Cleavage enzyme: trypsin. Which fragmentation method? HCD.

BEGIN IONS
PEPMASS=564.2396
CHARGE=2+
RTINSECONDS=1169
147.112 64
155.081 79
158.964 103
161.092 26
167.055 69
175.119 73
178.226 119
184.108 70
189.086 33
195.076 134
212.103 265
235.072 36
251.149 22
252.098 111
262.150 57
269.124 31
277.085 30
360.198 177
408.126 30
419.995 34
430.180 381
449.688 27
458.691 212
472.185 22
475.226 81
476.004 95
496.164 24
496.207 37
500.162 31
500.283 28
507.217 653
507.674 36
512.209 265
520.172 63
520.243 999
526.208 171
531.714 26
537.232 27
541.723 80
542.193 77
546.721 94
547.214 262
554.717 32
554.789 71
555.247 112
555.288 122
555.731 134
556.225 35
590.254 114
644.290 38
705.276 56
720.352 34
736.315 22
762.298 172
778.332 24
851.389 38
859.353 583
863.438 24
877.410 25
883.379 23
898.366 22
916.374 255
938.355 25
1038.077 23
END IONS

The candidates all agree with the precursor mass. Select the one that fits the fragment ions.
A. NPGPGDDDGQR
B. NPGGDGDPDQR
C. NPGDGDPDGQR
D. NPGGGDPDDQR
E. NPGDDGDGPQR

Answer: A
Number of matched b and y ions: 13 for A, 8 for B, 10 for C, 8 for D and 8 for E.

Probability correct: 0.99
Labelled peaks:
155.081,int(PG)
175.119,y1
184.108,a2
195.076,b2-NH3
212.103,b2
252.098,b3-NH3
269.124,b3
360.198,y3
430.180,y8^2
449.688,y9-H2O^2
458.691,y9^2
475.226,y4
500.162,int(PGDDD)
507.217,y10^2
555.731,precursor-NH3^2
590.254,y5
705.276,y6
762.298,y7
859.353,y8
898.366,y9-H2O
916.374,y9